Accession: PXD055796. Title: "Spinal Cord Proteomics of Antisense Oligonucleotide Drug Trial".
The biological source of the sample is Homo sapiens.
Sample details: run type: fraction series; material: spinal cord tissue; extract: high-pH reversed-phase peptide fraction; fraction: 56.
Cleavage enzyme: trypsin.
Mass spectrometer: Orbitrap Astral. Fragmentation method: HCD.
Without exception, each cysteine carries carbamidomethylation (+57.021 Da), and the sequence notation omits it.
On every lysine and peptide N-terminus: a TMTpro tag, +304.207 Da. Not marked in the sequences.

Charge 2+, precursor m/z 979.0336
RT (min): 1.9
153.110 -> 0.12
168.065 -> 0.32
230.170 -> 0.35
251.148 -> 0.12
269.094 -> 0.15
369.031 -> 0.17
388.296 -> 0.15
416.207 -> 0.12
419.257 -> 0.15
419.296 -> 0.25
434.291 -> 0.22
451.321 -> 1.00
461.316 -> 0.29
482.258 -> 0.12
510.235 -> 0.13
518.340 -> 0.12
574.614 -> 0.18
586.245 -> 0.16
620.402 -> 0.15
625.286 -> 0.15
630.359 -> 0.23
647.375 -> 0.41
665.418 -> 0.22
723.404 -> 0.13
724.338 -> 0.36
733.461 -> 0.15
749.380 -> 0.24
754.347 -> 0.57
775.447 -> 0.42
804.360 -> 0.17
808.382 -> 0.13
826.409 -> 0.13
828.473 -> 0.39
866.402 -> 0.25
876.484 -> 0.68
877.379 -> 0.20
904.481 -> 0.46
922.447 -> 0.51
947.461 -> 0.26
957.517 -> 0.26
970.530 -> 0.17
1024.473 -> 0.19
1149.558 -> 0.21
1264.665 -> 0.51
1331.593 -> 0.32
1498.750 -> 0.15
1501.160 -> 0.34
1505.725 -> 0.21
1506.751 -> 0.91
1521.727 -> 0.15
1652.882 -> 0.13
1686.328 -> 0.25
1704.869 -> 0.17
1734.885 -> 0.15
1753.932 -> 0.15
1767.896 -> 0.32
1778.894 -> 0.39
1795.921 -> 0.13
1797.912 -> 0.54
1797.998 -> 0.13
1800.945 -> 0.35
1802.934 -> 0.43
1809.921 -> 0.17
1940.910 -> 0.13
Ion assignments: y1 (451.321), y3 (665.418), y4 (828.473), b1 (461.316), b2 (518.340), b3 (647.375), b5 (775.447), b6 (904.481), b11 (1506.751), y1-NH3 (434.291), b3-NH3 (630.359), a6 (876.484), precursor-NH3²⁺ (970.530)
Call: RGEGAEPQYVDK, probability 0.99
Mods: only the fixed ones | Formula: C73[13C]14H139N19[15N]4O27 | Cleavages seen: 8 of 11 | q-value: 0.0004 | Protein: Fructosamine-3-kinase (FN3K, Q9H479) | Location: 131-142 | Taxon: Homo sapiens